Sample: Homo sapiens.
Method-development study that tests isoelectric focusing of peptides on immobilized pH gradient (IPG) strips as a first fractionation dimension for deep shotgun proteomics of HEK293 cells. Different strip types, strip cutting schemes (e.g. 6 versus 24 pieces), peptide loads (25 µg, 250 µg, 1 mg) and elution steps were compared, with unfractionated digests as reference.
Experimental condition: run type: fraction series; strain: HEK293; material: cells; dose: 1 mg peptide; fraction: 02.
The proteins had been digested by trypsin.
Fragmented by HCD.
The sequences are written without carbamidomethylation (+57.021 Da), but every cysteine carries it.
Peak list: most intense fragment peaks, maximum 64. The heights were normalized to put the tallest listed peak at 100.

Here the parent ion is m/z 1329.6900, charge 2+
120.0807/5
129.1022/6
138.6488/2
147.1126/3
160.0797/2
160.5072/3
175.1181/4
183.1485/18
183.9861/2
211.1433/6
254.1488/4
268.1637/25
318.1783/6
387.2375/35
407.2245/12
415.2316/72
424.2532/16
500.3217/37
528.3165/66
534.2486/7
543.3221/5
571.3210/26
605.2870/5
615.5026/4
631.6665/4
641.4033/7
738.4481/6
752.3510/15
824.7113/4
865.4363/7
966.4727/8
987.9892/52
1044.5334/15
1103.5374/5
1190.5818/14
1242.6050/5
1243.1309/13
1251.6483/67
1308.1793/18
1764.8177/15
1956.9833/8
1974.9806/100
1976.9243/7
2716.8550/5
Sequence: (carb)-IPIGFIPLGETSSLSHTLFAESGNK, 0.99
Mods: carbamylation on the N-terminus; Chemical formula: C120H188N30O38; Precursor mass error: -1.7 ppm; Share of listed intensity explained: 78%; Backbone bonds with an ion: 15 of 24; Protein's organism: Homo sapiens; Order not fixed by the main ion series: I3-G4, P7-L8, G9-L14, E21-S22, G23-N24
Fragment assignments: y19 (1974.98) | internal-PIGF (415.23) | y24++ (1251.65) | internal-PIGFI (528.32) | y19++ (987.99) | b5 (571.32) | internal-PIG (268.16) | internal-PI-CO (183.15) | b4 (424.25) | y17 (1764.82) | y20++ (1044.53) | y7 (752.35) | y11 (1190.58) | y24-NH3++ (1243.13) | y19-H2O (1956.98) | y9 (966.47) | y8 (865.44) | y5 (534.25) | internal-PI (211.14) | y3 (318.18) | a1 (129.10) | y10 (1103.54) | y6 (605.29) | imm F (120.08) | b2 (254.15) | y1 (147.11)